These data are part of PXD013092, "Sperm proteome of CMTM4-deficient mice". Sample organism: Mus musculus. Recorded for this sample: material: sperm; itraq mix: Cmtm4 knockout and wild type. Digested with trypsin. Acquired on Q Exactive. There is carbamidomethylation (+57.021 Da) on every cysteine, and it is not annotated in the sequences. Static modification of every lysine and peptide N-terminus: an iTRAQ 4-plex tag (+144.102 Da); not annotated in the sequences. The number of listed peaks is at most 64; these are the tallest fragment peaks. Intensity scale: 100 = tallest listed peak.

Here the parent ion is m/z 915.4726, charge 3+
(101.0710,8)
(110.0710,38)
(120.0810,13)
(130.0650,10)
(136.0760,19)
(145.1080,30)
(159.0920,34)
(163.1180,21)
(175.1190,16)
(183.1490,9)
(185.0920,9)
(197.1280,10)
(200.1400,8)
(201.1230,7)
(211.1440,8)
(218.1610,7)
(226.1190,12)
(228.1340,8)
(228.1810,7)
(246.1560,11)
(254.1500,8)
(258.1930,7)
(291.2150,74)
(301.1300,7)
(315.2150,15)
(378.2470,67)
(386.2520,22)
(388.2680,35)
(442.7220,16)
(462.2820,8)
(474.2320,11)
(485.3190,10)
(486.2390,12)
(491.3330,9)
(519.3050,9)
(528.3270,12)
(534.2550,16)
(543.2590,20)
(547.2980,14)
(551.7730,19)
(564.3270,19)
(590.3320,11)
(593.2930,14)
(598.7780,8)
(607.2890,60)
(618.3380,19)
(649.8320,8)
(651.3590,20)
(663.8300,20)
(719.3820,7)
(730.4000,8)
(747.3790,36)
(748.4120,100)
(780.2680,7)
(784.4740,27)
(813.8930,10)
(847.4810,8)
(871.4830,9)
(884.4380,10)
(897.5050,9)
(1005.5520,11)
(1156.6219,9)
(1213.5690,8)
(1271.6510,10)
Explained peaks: 101.0710 -> immonium Q | 110.0710 -> immonium H | 120.0810 -> immonium F | 145.1080 -> tag ion | 159.0920 -> immonium W | 185.0920 -> int PS | 197.1280 -> int VP | 200.1400 -> int NI-CO | 201.1230 -> int IS | 218.1610 -> a1 | 228.1340 -> int NI | 246.1560 -> b1 | 291.2150 -> y1 | 301.1300 -> int WN | 378.2470 -> y2 | 442.7220 -> b7++ | 486.2390 -> b8++ | 519.3050 -> a4 | 534.2550 -> b9-H2O++ | 543.2590 -> b9++ | 547.2980 -> b4 | 564.3270 -> y3 | 598.7780 -> b10-NH3++ | 607.2890 -> b10++ | 618.3380 -> b5 | 651.3590 -> y4 | 663.8300 -> b11++ | 719.3820 -> a6 | 730.4000 -> y5-H2O | 747.3790 -> b6 | 748.4120 -> y5 | 813.8930 -> b13++ | 847.4810 -> y6 | 884.4380 -> b7 | 1005.5520 -> y8 | 1213.5690 -> b10
Putative IDs:
  TGPFAEHSNQLWNISAVPSWSK	0.99
Elemental formula: C120[13C]6H186N32[15N]2O35
Calculated monoisotopic mass: 2743.3962 Da
Precursor error: -0.1 ppm
Share of listed intensity explained: 68%
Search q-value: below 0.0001
From protein: Serine/threonine-protein phosphatase 2A activator (Ptpa, P58389)
Species: Mus musculus